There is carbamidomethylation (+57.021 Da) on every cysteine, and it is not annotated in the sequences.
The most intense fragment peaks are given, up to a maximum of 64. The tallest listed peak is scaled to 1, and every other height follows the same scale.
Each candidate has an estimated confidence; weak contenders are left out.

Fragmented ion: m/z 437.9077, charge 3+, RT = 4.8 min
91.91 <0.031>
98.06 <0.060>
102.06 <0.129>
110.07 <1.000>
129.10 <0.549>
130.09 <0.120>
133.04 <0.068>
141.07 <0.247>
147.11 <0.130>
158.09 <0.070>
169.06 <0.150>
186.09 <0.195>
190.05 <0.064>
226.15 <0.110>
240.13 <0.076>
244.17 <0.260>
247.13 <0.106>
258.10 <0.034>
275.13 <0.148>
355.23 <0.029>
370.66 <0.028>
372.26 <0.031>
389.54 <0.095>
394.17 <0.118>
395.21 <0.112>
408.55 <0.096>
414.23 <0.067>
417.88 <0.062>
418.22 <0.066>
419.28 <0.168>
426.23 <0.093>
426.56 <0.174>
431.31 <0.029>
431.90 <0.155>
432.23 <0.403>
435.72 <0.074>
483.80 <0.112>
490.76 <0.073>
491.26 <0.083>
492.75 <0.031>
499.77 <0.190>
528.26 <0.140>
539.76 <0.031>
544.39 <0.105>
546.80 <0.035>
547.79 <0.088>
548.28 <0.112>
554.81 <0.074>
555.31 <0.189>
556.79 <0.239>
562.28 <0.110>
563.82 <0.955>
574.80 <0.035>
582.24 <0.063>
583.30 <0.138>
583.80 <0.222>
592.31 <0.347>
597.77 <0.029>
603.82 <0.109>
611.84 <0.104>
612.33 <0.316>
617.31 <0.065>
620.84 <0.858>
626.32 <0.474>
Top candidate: ANCERHLRKK
P(correct): 99%
Not ruled out: n/a
Error: +1.7 ppm | Explained intensity: 56% | Protein's organism: Homo sapiens | Precursor neutral mass: 1310.701 Da | Residues the ladder does not order: R5-H6, R8-K9
Labelled peaks:
110.07	imm H
563.82	y8^2
620.84	y9^2
129.10	y1-H2O
432.23	precursor-NH3^3
612.33	y9-NH3^2
186.09	b2
555.31	y8-NH3^2
419.28	y6^2
431.90	precursor-H2O^3
169.06	b2-NH3
583.30	b9^2
147.11	y1
102.06	imm E
130.09	y1-NH3
483.80	y7^2
544.39	y4
554.81	y8-H2O^2
158.09	a2
133.04	imm C(cam)
414.23	y9^3
574.80	b9-NH3^2
431.31	y3

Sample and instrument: Origin (species): Homo sapiens. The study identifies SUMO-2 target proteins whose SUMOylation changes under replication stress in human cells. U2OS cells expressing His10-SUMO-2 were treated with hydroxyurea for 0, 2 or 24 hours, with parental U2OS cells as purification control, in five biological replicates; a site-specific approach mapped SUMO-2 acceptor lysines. Sample conditions: strain: U2OS; treatment: hydroxyurea; time: 24 h; extract: His10-SUMO-2 conjugate purification (denaturing). The peptides come from proteins digested with trypsin. Fragmentation = HCD.